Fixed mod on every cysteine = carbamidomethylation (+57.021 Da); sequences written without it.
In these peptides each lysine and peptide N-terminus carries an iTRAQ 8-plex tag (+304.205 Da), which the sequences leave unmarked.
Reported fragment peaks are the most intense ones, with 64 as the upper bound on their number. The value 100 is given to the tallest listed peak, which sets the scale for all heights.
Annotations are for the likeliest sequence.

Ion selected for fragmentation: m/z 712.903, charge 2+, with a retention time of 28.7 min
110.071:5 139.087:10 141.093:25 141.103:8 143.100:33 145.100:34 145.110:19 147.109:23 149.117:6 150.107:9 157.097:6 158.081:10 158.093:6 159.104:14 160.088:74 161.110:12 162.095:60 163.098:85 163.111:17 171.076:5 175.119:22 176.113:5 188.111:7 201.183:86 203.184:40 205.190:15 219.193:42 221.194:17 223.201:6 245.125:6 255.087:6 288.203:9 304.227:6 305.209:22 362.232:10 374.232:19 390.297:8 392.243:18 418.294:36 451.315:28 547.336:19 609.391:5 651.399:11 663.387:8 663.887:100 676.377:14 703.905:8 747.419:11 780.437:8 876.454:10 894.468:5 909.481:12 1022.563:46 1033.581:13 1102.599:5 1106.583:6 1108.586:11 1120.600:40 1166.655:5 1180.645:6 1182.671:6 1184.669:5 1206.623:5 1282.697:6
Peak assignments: 175.119 y_1 +R, 1033.581 y_10, 392.243 b_1 +S, 158.093 y_1-NH3, 245.125 y_2-NH3, 703.905 p-H2O++
ID: SGNTATLTISR - 0.40; or IESPAFSTLR - 0.10; or another sequence or form - 0.50
The evidence is split between these peptides.

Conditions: This sample is of Homo sapiens origin. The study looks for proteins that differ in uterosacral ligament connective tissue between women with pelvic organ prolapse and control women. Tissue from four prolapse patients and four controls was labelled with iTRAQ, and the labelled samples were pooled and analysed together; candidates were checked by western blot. Sample conditions: material: uterosacral ligament connective tissue. Proteins were cut into peptides with trypsin. For these measurements the instrument was Q Exactive.